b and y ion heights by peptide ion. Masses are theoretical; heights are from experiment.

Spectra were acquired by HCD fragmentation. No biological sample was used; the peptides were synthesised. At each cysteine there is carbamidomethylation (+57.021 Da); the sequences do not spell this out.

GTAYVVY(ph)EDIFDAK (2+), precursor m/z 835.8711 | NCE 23
> (218.150 70) y(2)
> (230.114 70) b(3)
> (333.177 50) y(3)
> (393.177 240) b(4)
> (480.245 80) y(4)
> (492.245 300) b(5)
> (590.252 80) y(9)++
> (591.314 130) b(6)
> (593.329 60) y(5)
> (639.786 170) y(10)++
> (721.318 200) y(11)++
> (807.360 50) y(13)++
> (837.399 150) y(7)
> (1080.429 539) y(8)
> (1179.497 999) y(9)
> (1278.565 629) y(10)

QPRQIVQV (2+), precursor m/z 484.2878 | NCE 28
> (118.086 310) y(1)
> (246.145 360) y(2)
> (312.185 110) b(5)++
> (361.719 70) b(6)++
> (425.748 320) b(7)++
> (510.278 60) b(4)
> (623.362 350) b(5)
> (722.431 999) b(6)
> (850.489 250) b(7)

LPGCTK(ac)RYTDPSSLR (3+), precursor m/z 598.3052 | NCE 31
> (175.119 43) y(1)
> (211.144 43) b(2)
> (280.164 43) y(5)++
> (547.783 22) y(9)++
> (559.320 934) y(5)
> (617.798 87) b(10)++
> (632.836 43) y(10)++
> (674.347 43) y(6)
> (683.360 152) y(11)++
> (763.375 217) y(12)++
> (775.394 22) y(7)
> (791.886 999) y(13)++
> (840.412 717) y(14)++

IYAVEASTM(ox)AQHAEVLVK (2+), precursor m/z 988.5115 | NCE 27
> (147.113 370) y(1)
> (246.181 370) y(2)
> (277.155 569) b(2)
> (348.192 999) b(3)
> (359.265 629) y(3)
> (447.260 220) b(4)
> (458.334 320) y(4)
> (576.303 250) b(5)
> (700.864 410) y(13)++
> (759.848 519) b(14)++
> (765.385 470) y(14)++
> (795.472 230) y(7)
> (809.383 929) b(15)++
> (814.919 849) y(15)++
> (850.438 709) y(16)++
> (865.925 300) b(16)++
> (915.459 210) b(17)++
> (994.568 420) y(9)
> (1141.603 280) y(10)
> (1242.651 320) y(11)
> (1329.683 829) y(12)
> (1400.720 849) y(13)
> (1518.689 340) b(14)
> (1529.763 749) y(14)
> (1617.758 450) b(15)
> (1730.842 340) b(16)
> (1829.910 220) b(17)